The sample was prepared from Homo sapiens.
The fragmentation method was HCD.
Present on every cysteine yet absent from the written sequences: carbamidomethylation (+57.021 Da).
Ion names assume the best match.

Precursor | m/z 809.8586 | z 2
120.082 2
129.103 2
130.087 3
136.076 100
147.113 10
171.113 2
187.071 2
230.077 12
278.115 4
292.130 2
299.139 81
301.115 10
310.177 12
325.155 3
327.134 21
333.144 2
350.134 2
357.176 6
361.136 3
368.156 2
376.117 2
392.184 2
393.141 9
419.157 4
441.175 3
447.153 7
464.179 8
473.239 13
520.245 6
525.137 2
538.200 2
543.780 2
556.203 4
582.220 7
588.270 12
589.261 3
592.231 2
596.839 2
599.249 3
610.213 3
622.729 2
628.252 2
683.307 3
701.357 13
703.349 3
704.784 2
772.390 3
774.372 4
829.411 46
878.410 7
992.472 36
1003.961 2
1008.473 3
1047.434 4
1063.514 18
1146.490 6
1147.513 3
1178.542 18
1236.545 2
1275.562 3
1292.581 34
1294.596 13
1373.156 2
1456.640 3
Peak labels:
147.11  y1
310.18  y2
473.24  y3
588.27  y4
701.36  y5
772.39  y6
829.41  y7
992.47  y8
1063.51  y9
1178.54  y10
1292.58  y11
327.13  b2
441.18  b3
556.20  b4
1146.49  b10
129.10  y1-H2O
130.09  y1-NH3
1275.56  y11-NH3
538.20  b4-H2O
610.21  b5-NH3
299.14  a2
187.07  int DA
230.08  int ND
278.12  int YN
292.13  int AYG
301.12  int NDA
350.13  int DAY
357.18  int GALD
392.18  int LDY
393.14  int YND
464.18  int YNDA
136.08  immonium Y
Rank 1: YYNDAYGALDYYK
Est. probability: 0.99
Modifications: none
Elemental formula: C77H99N15O24
Theoretical neutral mass: 1617.6987 Da
Mass error: +2.4 ppm
Bonds covered: 11 of 12